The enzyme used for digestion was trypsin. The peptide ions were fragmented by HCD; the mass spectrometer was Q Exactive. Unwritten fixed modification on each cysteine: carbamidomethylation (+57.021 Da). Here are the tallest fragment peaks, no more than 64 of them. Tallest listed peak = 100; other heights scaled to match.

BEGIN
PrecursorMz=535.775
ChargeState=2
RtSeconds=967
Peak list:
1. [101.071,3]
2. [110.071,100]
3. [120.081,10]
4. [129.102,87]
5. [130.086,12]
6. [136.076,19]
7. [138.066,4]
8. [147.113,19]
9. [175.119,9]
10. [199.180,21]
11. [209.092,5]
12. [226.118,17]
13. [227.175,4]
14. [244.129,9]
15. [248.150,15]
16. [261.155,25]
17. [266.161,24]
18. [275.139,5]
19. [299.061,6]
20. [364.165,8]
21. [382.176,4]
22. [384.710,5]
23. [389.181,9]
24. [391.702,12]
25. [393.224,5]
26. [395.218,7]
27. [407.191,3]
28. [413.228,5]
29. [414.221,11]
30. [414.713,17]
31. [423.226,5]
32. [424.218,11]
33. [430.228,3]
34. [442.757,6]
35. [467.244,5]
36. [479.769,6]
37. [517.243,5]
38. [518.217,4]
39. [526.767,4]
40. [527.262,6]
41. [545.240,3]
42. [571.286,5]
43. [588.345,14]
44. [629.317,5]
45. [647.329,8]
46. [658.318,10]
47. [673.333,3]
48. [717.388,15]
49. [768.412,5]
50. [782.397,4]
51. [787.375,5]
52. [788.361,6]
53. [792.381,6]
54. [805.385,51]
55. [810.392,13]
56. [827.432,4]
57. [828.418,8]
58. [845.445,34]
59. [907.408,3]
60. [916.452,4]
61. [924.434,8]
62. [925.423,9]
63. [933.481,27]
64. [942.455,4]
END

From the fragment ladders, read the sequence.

Taking the precursor at m/z 535.775 with its charge of 2+, we get a neutral mass of 1069.535 Da.

Take water plus a proton (19.018) as the start and read the y series from the C-terminus:
y1 147.113: +128.095 = K
y2 261.155: +114.042 = N
y3 424.218: +163.063 = Y
y4 571.286: +147.068 = F
y5 658.318: +87.032 = S
y6 805.385: +147.067 = F
y7 933.481: +128.096 = K
From the final y ion to the full peptide (MH+): 137.06 = H

b ions read from the N-terminal end; the starting point is a proton (1.007):
b2 266.161: +265.154 = possibly H + K
b3 413.228: +147.067 = F
b5 647.329: +234.101 = possibly A + Y, or F + S, or H + P
b6 810.392: +163.063 = Y
b7 924.434: +114.042 = N
Beyond the last b ion, up to the whole peptide (MH+, less water): 128.10 = K

The matched peptide reads HKFSFYNK and has a calculated mass of 1069.535 Da.

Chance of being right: 99%
Annotated peaks:
y1: 147.113
y2: 261.155
y3: 424.218
y4: 571.286
y5: 658.318
y6: 805.385
y7: 933.481
y7++: 467.244
b2: 266.161
b3: 413.228
b5: 647.329
b6: 810.392
b7: 924.434
y1-H2O: 129.102
y1-NH3: 130.086
y2-NH3: 244.129
y3-NH3: 407.191
y6-H2O: 787.375
y6-NH3: 788.361
y7-NH3: 916.452
b2-H2O: 248.150
b3-H2O: 395.218
b5-H2O: 629.317
b6-H2O: 792.381
b7-NH3: 907.408
a6: 782.397
precursor-H2O++: 526.767
precursor-NH3++: 527.262
int(FSF-H2O): 364.165
int(FSF): 382.176
int(FSFY): 545.240
imm. H: 110.071
imm. F: 120.081
imm. Y: 136.076